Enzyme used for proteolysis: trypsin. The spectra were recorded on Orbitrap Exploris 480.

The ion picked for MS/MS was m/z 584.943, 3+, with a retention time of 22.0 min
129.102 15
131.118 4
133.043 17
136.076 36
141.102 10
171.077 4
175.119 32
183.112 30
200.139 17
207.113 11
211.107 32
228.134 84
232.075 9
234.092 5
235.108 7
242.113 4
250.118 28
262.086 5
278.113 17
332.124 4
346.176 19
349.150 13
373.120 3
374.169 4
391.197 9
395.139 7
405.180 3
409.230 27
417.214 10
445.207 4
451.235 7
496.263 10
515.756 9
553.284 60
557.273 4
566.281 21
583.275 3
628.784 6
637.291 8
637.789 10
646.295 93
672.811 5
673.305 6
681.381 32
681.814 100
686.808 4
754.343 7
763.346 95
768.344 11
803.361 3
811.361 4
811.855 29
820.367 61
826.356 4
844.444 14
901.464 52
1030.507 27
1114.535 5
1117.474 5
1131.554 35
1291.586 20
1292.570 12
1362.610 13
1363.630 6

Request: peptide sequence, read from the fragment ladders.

The precursor at m/z 584.943 with charge 3+ has a neutral mass of 1751.807 Da.

y series (read from the C-terminus; start 19.018, water plus a proton):
y1 175.119: +156.101 = R
y3 409.230: +234.111 = a gap that fits A + Y, or F + S, or H + P (order open)
y4 496.263: +87.033 = S
y5 553.284: +57.021 = G
y6 681.381: +128.097 = K
y7 844.444: +163.063 = Y
y8 901.464: +57.020 = G
y9 1030.507: +129.043 = E
y10 1131.554: +101.047 = T
y11 1291.586: +160.032 = C(+57.02)
y12 1362.610: +71.024 = A
MH+ exceeds the last y ion by 390.20, corresponding to a stretch of undetermined residues

The b ladder begins at 1.007 (a proton) and is read from the N-terminus:
b2 228.134: +227.127 = a gap that fits A + R, or L/I + N, or Q + V (order open)
b3 391.197: +163.063 = Y

Combined: [gap 227.127]YAC(+57.02)TEGYKGS[gap 234.111]R. These steps give only the mass of each gap.

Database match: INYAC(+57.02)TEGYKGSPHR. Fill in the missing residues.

Gap 227.127 -> IN (227.127)
Gap 234.111 -> PH (234.112)
The whole peptide comes to 1751.805 Da, against 1751.807 measured.

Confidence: near certain, 99%
Assigned peaks:
y12++	681.814
y13++	763.346
y11++	646.295
b2	228.134
y14++	820.367
y5	553.284
y8	901.464
immonium Y	136.076
y10	1131.554
y1	175.119
b2-NH3	211.107
y6	681.381
y14-NH3++	811.855
int(NY-CO)	250.118
y9	1030.507
y3	409.230
y10++	566.281
y11	1291.586
int(NY)	278.113
immonium C(cam)	133.043
a2	200.139
y7	844.444
y12	1362.610
int(NYA)	349.150
int(YA-CO)	207.113
y11-NH3++	637.789
y4	496.263
y9++	515.756
int(AC(+57.02))	232.075
b3	391.197
y11-H2O++	637.291
y13-H2O++	754.343
int(YA)	235.108
y8++	451.235
int(YAC(+57.02))	395.139
y12-NH3++	673.305
int(C(+57.02)T-CO)	234.092
int(C(+57.02)T)	262.086
y10-NH3	1114.535
b3-NH3	374.169
y14-H2O++	811.361
int(GSP)	242.113
b4-NH3	445.207
y10-H2O++	557.273